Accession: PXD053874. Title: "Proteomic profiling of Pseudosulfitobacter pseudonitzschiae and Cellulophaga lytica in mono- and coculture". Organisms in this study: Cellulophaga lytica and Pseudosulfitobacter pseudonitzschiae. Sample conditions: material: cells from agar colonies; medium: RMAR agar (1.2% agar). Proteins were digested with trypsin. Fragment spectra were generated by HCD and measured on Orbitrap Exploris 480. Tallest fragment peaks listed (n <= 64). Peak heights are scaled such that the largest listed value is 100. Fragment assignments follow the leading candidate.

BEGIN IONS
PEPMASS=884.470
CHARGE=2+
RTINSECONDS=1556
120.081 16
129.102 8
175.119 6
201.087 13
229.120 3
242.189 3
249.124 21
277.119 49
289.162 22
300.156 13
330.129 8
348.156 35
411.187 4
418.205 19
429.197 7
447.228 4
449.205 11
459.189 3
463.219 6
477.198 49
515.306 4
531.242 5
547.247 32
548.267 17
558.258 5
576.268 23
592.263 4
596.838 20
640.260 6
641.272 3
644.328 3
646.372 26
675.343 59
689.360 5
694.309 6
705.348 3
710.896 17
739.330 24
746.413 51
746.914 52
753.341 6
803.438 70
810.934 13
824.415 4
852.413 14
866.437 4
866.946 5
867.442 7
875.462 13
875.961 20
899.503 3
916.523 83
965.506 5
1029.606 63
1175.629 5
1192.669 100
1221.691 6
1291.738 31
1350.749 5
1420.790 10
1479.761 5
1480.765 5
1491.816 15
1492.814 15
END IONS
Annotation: imm(F) 120.081, y1 175.119, int EA 201.087, int EV 229.120, a2 249.124, b2 277.119, y3 289.162, int AEV 300.156, int EAE 330.129, b3 348.156, y4 418.205, int EAEV 429.197, a4 449.205, b4-H2O 459.189, int AEVY 463.219, b4 477.198, y9^2 515.306, y5 547.247, b5-H2O 558.258, b5 576.268, y10^2 596.838, y11^2 646.372, y6 675.343, y12^2 710.896, b6 739.330, y13^2 746.413, y13^2 iso1 746.914, y7 803.438, y14^2 810.934, a7 824.415, b7 852.413, precursor-H2O^2 875.462, precursor-NH3^2 875.961, y8-NH3 899.503, y8 916.523, b8 965.506, y9 1029.606, y10 1192.669, b10 1221.691, y11 1291.738, y12 1420.790, b12 1479.761, b12 iso1 1480.765, y13 1491.816, y13 iso1 1492.814
Proposed peptide: FEAEVYILKKEEGGR
Reliability: 99%
Modified residues: none | Calculated mass: 1766.9203 Da | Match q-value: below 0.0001 | Protein's organism: Cellulophaga lytica | Precursor neutral mass: 1766.925 Da | Residues whose order the peaks leave open: none